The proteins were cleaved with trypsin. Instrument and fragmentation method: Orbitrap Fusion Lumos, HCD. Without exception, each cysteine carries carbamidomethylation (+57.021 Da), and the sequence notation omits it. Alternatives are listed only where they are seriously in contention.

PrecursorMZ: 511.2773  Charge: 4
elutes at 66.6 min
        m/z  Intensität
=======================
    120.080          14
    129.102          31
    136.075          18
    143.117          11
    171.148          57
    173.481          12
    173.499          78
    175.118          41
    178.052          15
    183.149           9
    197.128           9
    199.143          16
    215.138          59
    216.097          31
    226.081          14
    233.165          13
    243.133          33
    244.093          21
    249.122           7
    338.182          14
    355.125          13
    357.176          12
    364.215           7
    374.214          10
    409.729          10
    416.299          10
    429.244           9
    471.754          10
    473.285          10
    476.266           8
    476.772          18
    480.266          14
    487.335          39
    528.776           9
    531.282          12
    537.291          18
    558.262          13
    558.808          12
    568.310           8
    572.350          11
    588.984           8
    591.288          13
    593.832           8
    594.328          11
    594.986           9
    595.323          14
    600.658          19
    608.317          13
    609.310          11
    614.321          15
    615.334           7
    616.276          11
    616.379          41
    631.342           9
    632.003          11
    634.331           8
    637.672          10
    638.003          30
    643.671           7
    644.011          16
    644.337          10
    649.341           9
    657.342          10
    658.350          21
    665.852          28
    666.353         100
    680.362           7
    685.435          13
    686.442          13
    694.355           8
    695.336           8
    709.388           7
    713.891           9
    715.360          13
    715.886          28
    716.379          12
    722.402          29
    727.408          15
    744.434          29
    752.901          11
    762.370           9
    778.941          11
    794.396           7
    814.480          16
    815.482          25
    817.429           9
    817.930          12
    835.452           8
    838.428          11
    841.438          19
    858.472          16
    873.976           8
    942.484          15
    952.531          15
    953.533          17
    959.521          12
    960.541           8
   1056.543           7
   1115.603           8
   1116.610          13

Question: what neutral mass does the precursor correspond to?
With 1.00728 as the proton mass, (m/z − 1.00728) × 4 = 2041.080 Da.

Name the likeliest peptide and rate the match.
  IENELKEINTNQEALKR [99%]

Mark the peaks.
175.118 (y1), 215.138 (a2), 243.133 (b2), 357.176 (b3), 416.299 (y3), 471.754 (y8-NH3++), 476.266 (b8-H2O++), 480.266 (y8++), 487.335 (y4), 528.776 (y9-NH3++), 537.291 (y9++), 593.832 (y10++), 600.658 (y15+++), 616.379 (y5), 643.671 (y16+++), 649.341 (y11-H2O++), 658.350 (y11++), 709.388 (b6-H2O), 713.891 (y12-NH3++), 722.402 (y12++), 727.408 (b6), 744.434 (y6), 778.941 (y13++), 838.428 (b7-H2O), 841.438 (y7-NH3), 858.472 (y7), 959.521 (y8), 1056.543 (y9-NH3)
Likely co-fragmented peptide: VVSQYHELVVQAR (3+), giving 199.143 (b2), 374.214 (y3), 473.285 (y4), 572.350 (y5), 685.435 (y6), 814.480 (y7)